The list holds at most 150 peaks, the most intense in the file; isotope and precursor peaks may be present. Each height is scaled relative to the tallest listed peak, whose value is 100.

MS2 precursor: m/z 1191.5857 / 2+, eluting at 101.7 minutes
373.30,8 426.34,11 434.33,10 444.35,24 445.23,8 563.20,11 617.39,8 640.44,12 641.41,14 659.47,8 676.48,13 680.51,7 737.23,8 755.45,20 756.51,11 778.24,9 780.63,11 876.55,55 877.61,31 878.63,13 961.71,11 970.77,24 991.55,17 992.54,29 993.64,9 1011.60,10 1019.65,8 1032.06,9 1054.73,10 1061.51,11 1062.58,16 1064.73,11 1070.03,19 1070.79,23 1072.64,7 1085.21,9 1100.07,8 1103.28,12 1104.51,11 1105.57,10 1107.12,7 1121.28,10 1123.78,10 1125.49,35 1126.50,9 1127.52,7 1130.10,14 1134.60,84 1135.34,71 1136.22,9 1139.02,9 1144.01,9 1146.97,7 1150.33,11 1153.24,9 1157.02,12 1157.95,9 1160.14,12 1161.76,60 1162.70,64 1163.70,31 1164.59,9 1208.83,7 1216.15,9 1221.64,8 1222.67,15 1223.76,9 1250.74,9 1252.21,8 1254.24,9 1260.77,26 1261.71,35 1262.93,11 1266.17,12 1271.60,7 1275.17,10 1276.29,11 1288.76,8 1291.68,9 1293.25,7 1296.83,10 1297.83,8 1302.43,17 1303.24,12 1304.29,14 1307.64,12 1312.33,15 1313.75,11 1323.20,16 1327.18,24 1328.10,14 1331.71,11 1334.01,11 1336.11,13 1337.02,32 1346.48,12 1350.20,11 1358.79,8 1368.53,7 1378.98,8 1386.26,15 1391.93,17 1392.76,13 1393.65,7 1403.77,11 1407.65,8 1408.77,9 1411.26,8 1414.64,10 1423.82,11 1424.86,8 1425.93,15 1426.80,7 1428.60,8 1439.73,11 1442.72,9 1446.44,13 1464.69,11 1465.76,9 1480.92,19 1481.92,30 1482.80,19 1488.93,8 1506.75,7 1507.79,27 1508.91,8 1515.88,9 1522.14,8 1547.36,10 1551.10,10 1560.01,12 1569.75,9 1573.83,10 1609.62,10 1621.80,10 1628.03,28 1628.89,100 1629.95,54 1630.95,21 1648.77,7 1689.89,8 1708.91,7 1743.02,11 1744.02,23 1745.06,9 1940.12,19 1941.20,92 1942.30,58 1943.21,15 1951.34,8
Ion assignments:
434.33	y3 +QMR
676.48	y5 +LE
876.55	y7 +SI
991.55	y8 +D
1161.76	y10 +GI
1260.77	y11 +V
1423.82	y12 +Y
1480.92	y13 +G
1628.03	y14 +F
1743.02	y15 +D
373.30	b3 +N[Deamidated]EK
444.35	b4 +A
640.44	b6 +PV
755.45	b7 +D
1221.64	b11
1391.93	b13 +GI
1506.75	b14 +D
659.47	y5-NH3
426.34	b4-H2O
1261.71	b12-NH3
1689.89	b16-NH3
445.23	b4 M+1
756.51	b7 M+1
877.61	y7 M+1
1392.76	b13 M+1
1424.86	y12 M+1
Peptide call: N[Deamidated]EKAPVDFGYVGIDSILEQMR
Posterior probability: 25%
Competing matches: none of these (prob. 75%)

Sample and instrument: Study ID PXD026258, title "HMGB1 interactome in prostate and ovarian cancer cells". Taxonomy: Homo sapiens. Sample details: material: cancer cells. Peptides were generated by digestion with trypsin. Fragment spectra were generated by CID and measured on LTQ Orbitrap Velos. MS2 resolution: low (0.5 m/z tolerance).